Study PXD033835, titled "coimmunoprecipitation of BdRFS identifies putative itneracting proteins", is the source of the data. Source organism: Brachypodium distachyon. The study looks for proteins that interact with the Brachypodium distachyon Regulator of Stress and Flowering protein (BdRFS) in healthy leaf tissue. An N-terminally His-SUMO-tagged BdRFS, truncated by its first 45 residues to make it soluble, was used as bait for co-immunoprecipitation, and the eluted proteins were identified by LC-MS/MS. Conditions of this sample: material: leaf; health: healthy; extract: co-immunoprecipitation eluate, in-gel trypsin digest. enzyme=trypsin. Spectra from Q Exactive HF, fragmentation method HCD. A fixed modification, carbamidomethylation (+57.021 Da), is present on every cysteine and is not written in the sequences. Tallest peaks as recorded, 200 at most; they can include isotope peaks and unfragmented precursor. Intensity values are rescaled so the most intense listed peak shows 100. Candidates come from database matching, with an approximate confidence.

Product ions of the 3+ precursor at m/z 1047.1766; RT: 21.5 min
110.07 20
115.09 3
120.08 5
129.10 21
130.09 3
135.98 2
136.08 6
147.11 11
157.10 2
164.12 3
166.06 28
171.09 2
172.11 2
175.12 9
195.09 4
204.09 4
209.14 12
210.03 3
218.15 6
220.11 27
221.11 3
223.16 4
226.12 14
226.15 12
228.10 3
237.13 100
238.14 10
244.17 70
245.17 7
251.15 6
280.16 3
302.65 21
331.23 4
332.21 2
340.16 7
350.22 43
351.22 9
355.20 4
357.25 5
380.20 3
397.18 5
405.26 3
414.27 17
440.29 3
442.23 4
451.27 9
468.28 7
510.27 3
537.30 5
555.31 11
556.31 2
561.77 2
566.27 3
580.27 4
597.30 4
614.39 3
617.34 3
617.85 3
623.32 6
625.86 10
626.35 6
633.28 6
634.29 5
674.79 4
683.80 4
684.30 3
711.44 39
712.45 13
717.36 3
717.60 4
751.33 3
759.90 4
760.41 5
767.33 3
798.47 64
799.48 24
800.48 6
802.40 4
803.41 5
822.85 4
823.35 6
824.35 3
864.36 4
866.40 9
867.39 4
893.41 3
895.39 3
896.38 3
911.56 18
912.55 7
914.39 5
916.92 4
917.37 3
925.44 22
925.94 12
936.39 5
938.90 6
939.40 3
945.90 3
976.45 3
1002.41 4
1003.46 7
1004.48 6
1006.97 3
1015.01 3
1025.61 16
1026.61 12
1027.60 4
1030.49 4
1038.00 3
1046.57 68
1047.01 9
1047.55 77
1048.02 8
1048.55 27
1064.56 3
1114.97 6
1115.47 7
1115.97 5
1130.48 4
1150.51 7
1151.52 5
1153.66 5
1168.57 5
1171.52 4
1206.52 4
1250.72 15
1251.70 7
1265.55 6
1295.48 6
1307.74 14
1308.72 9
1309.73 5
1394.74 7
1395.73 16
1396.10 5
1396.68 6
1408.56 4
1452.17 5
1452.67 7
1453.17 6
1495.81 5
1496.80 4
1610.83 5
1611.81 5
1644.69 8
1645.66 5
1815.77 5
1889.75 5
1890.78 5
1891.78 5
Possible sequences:
1. VHLTGDNEHFDTYDTSGPQNISPSLGLPK - 99%
Mods: none
Calculated mass: 3138.4894 Da
Error: +5.9 ppm
Explained intensity: 57%
Backbone bonds with an ion: 24 of 28
From protein: ThiC-associated domain-containing protein (LOC100843013, I1GPL5)
Position in protein: 119-147
Measured neutral mass: 3138.508 Da
Order not shown by the fragments: V1-H2, G5-D6, N7-E8, S24-L25
Ions assigned:
110.07	immonium H
120.08	immonium F
129.10	y1-18
130.09	y1-17
136.08	immonium Y
147.11	y1
209.14	a2
223.16	internal-HL-28
226.12	internal-PQ
226.15	y2-18
237.13	b2
238.14	b2 isotope
244.17	y2
245.17	y2 isotope
251.15	internal-HL
332.21	b3-18
340.16	internal-PQN
350.22	b3
351.22	b3 isotope
355.20	internal-PSLG
357.25	y3
397.18	internal-GPQN
414.27	y4
451.27	b4
468.28	internal-PSLGL
614.39	y6
617.34	y12-17^2
617.85	y12-17^2 isotope
623.32	b6
625.86	y12^2
626.35	y12^2 isotope
633.28	b11^2
674.79	b12-18^2
683.80	b12^2
684.30	b12^2 isotope
711.44	y7
712.45	y7 isotope
798.47	y8
799.48	y8 isotope
800.48	y8 2nd isotope
822.85	b14^2
823.35	b14^2 isotope
864.36	b15-18^2
866.40	b8
911.56	y9
936.39	b17-18^2
1003.46	b9
1025.61	y10
1026.61	y10 isotope
1114.97	b20^2
1115.47	b20^2 isotope
1115.97	b20^2 2nd isotope
1150.51	b10
1151.52	b10 isotope
1153.66	y11
1171.52	b21^2
1206.52	b22-17^2
1250.72	y12
1265.55	b11
1307.74	y13
1394.74	y14
1452.17	y27^2
1452.67	y27^2 isotope
1453.17	y27^2 2nd isotope
1495.81	y15
1610.83	y16
1644.69	b14
1815.77	b16-17